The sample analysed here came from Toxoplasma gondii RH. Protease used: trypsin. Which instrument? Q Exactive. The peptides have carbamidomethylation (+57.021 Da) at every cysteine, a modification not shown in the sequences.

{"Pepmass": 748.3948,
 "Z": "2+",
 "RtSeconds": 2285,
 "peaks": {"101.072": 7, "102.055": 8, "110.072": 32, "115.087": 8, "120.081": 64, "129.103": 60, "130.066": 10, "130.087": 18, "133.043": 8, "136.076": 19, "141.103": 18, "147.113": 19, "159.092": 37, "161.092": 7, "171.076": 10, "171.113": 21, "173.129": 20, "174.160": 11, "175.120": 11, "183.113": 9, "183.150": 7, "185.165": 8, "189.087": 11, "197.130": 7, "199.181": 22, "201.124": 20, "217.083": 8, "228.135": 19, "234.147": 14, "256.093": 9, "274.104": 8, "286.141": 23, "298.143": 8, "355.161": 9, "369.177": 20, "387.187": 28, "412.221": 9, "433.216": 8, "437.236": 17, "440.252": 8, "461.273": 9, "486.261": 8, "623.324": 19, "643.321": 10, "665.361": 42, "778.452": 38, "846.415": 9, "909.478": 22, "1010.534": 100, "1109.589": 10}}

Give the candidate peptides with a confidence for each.
1. LGDTVTMLGFNISK - 99%

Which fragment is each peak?
147.11 -> y1 | 234.15 -> y2 | 461.27 -> y4 | 665.36 -> y6 | 778.45 -> y7 | 909.48 -> y8 | 1010.53 -> y9 | 1109.59 -> y10 | 171.11 -> b2 | 286.14 -> b3 | 387.19 -> b4 | 486.26 -> b5 | 129.10 -> y1-H2O | 130.09 -> y1-NH3 | 369.18 -> b4-H2O | 173.13 -> int TV-CO | 183.11 -> int TV-H2O | 189.09 -> int DT-CO | 201.12 -> int TV | 217.08 -> int DT | 228.14 -> int NI | 256.09 -> int GDT-H2O | 274.10 -> int GDT | 120.08 -> Imm-F

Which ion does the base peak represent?
The peak at m/z 1010.534 is y9: the last 9 residues (TMLGFNISK), charge 1+.

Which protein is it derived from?
Elongation factor Tu, apicoplast (tufA, Q9TMM9), residues 241 to 254; it is shared, with other genes numbering 1.